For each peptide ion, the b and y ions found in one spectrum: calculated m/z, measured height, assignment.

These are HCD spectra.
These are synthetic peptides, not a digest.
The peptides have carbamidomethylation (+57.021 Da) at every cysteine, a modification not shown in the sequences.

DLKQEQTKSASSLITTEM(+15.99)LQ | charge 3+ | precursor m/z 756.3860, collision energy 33
	147.0764;100 "y1"
	229.1183;8 "b2"
	260.1605;37 "y2"
	357.2133;6 "b3"
	407.1959;8 "y3"
	485.2718;6 "b4"
	529.7775;2 "b9^2"
	565.2960;2 "b10^2"
	614.3144;10 "b5"
	652.3281;9 "b12^2"
	708.8701;21 "b13^2"
	742.3730;10 "b6"
	765.4121;10 "b14^2"
	815.9360;5 "b15^2"
	843.4207;8 "b7"
	971.5156;4 "b8"
	1058.5476;2 "b9"

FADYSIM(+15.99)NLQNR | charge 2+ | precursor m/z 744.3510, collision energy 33
	175.1190;35 "y1"
	219.1128;46 "b2"
	289.1619;21 "y2"
	334.1397;100 "b3"
	417.2205;27 "y3"
	452.7371;9 "y7^2"
	530.3045;11 "y4"
	584.2351;7 "b5"
	644.3475;42 "y5"
	791.3829;43 "y6"
	904.4669;27 "y7"
	991.4990;56 "y8"
	1154.5623;16 "y9"
	1269.5892;17 "y10"

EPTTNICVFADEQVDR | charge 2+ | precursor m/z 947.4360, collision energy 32
	175.1190;26 "y1"
	227.1026;3 "b2"
	290.1459;8 "y2"
	328.1503;2 "b3"
	389.2143;6 "y3"
	429.1980;2 "b4"
	517.2729;13 "y4"
	543.2409;7 "b5"
	646.3155;35 "y5"
	656.3250;5 "b6"
	761.3424;18 "y6"
	816.3557;2 "b7"
	832.3795;32 "y7"
	882.9147;2 "y15^2"
	915.4241;1 "b8"
	979.4479;100 "y8"
	1078.5164;51 "y9"
	1238.5470;94 "y10"
	1351.6311;22 "y11"
	1465.6740;15 "y12"
	1566.7217;8 "y13"
	1667.7694;4 "y14"

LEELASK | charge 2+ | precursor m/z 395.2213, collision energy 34
	147.1128;76 "y1"
	234.1448;83 "y2"
	243.1339;37 "b2"
	305.1819;75 "y3"
	372.1765;25 "b3"
	418.2660;46 "y4"
	547.3086;70 "y5"
	676.3512;100 "y6"

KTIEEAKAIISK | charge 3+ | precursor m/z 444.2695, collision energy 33
	147.1128;47 "y1"
	230.1499;7 "b2"
	234.1448;100 "y2"
	330.2262;10 "y6^2"
	343.2340;4 "b3"
	347.2289;47 "y3"
	365.7447;18 "y7^2"
	400.7292;1 "b7^2"
	430.2660;5 "y8^2"
	436.2478;9 "b8^2"
	460.3130;30 "y4"
	472.2766;9 "b4"
	492.7899;7 "b9^2"
	494.7873;21 "y9^2"
	531.3501;84 "y5"
	551.3293;24 "y10^2"
	592.8479;7 "b11^2"
	601.3192;13 "b5"
	601.8531;33 "y11^2"
	659.4450;22 "y6"
	672.3563;24 "b6"
	730.4822;22 "y7"
	800.4512;9 "b7"
	859.5247;27 "y8"
	871.4883;8 "b8"
	984.5724;5 "b9"
	988.5673;55 "y9"
	1101.6514;2 "y10"

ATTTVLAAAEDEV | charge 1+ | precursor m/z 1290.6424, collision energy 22
	375.1874;3 "b4"
	474.2558;18 "b5"
	491.1984;3 "y4"
	562.2355;4 "y5"
	587.3399;31 "b6"
	633.2726;12 "y6"
	658.3770;69 "b7"
	704.3098;40 "y7"
	729.4141;100 "b8"
	800.4512;85 "b9"
	817.3938;37 "y8"
	916.4622;8 "y9"
	929.4938;61 "b10"
	1017.5099;4 "y10"
	1044.5208;58 "b11"
	1173.5634;75 "b12"

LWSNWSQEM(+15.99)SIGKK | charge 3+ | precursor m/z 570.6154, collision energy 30
	147.1128;81 "y1"
	300.1707;35 "b2"
	332.2292;38 "y3"
	512.2606;8 "y9^2"
	532.3453;24 "y5"
	605.3002;21 "y10^2"
	662.3217;10 "y11^2"
	705.8377;100 "y12^2"
	782.3666;9 "b13^2"
	798.8774;56 "y13^2"
	936.4819;8 "y8"
	1023.5139;18 "y9"

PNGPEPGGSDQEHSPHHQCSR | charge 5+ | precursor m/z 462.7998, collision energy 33
	175.1190;5 "y1"
	212.1030;33 "b2"
	262.1510;5 "y2"
	269.1244;96 "b3"
	344.1532;55 "y5^2"
	366.1772;51 "b4"
	382.5054;9 "y9^3"
	412.6826;37 "y6^2"
	422.1816;19 "y3"
	461.2090;30 "y7^2"
	468.2058;8 "y11^3"
	495.2198;56 "b5"
	504.7250;26 "y8^2"
	506.5481;9 "y12^3"
	535.5588;25 "y13^3"
	550.2402;49 "y4"
	554.5660;38 "y14^3"
	573.2545;23 "y9^2"
	573.5731;100 "y15^3"
	605.9240;59 "y16^3"
	637.7758;11 "y10^2"
	687.2991;47 "y5"
	701.8051;11 "y11^2"
	759.3185;14 "y12^2"
	802.8346;8 "y13^2"
	824.3580;9 "y6"
	831.3453;13 "y14^2"
	859.8560;41 "y15^2"
	921.4108;31 "y7"
	1008.4428;13 "y8"

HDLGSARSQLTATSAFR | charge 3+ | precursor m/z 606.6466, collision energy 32
	175.1190;9 "y1"
	253.0931;53 "b2"
	366.1772;6 "b3"
	369.1881;1 "b7^2"
	476.7334;4 "b9^2"
	480.2565;2 "y4"
	533.2755;4 "b10^2"
	581.3042;5 "y5"
	583.7993;3 "b11^2"
	619.3178;4 "b12^2"
	654.8546;3 "y12^2"
	698.3706;5 "y13^2"
	713.3577;1 "b14^2"
	726.8813;44 "y14^2"
	748.8762;1 "b15^2"
	753.3890;7 "y7"
	783.4233;97 "y15^2"
	840.9368;100 "y16^2"
	866.4730;4 "y8"
	994.5316;2 "y9"
	1081.5636;3 "y10"

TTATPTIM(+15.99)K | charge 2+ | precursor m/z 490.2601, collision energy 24
	147.1128;4 "y1"
	203.1026;54 "b2"
	274.1397;10 "b3"
	294.1482;5 "y2"
	303.1700;11 "y5^2"
	375.1874;19 "b4"
	389.2124;3 "y7^2"
	407.2323;2 "y3"
	439.7362;5 "y8^2"
	605.3327;85 "y5"
	706.3804;40 "y6"
	777.4175;100 "y7"
	878.4652;5 "y8"